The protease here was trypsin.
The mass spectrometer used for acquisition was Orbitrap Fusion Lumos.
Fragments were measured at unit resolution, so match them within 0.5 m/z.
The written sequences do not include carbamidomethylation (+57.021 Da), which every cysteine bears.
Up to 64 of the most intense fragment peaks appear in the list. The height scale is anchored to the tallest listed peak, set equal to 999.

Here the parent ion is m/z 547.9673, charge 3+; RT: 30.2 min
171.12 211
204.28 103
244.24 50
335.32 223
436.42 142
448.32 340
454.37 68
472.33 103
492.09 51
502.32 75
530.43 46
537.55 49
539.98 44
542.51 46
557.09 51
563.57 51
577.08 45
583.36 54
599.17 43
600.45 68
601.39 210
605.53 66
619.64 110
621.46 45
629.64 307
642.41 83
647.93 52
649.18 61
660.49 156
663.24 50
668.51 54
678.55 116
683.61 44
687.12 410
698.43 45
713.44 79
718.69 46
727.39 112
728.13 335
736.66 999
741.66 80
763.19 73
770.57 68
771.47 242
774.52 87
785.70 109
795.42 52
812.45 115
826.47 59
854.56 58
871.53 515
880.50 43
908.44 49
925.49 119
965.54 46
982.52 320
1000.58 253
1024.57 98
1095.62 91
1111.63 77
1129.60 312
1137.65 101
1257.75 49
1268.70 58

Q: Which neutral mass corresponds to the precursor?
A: 1640.880 Da. Working: subtract the proton mass 1.00728 from the m/z, then multiply by 3.

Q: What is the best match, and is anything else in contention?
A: AVVDKEEPNLVIMGK (firm)

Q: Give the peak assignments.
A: b2 171.12; y2 204.28; y3 335.32; y8^2 436.42; y4 448.32; y5-17 530.43; y11^2 629.64; b6 642.41; y6 660.49; y12^2 687.12; y13-18^2 727.39; y13^2 736.66; b7 771.47; y7 774.52; y8-17 854.56; y8 871.53; b9-17 965.54; b9 982.52; y9 1000.58; b10 1095.62; y10-18 1111.63; y10 1129.60; y11 1257.75